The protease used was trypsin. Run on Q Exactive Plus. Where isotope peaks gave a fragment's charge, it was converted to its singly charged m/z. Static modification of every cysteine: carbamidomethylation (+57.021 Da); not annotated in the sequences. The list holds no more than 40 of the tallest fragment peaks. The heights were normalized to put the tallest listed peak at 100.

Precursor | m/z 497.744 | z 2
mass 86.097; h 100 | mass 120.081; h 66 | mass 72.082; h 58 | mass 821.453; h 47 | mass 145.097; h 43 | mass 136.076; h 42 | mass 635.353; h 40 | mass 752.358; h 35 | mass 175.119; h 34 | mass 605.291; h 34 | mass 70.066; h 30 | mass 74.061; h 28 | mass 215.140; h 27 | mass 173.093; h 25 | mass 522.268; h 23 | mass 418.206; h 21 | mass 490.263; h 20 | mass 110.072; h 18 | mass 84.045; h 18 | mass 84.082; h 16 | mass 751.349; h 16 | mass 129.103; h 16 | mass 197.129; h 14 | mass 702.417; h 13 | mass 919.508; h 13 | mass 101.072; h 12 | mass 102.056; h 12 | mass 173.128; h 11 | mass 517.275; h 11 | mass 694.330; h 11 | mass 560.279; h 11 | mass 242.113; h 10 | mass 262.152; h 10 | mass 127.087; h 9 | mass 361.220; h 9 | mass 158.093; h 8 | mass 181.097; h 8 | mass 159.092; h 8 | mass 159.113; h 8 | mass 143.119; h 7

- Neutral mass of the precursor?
  993.473 Da = 2 × (m/z − 1.00728).

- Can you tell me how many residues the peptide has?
  Peptide length = 8 residues.

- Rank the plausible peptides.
  * ELFDEVSR | confident

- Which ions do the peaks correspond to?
  immonium V at 72.082; immonium E-H2O at 84.045; immonium L/I at 86.097; a1 at 102.056; immonium F at 120.081; y1-NH3 at 158.093; y1 at 175.119; a2 at 215.140; y2 at 262.152; y3 at 361.220; y4 at 490.263; y5 at 605.291; y6 at 752.358

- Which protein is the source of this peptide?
  Diguanylate cyclase DosC (TUM16652_17020, A0ABD0BSZ8), residues 285 to 292; the same sequence is also encoded elsewhere (other genes: 1).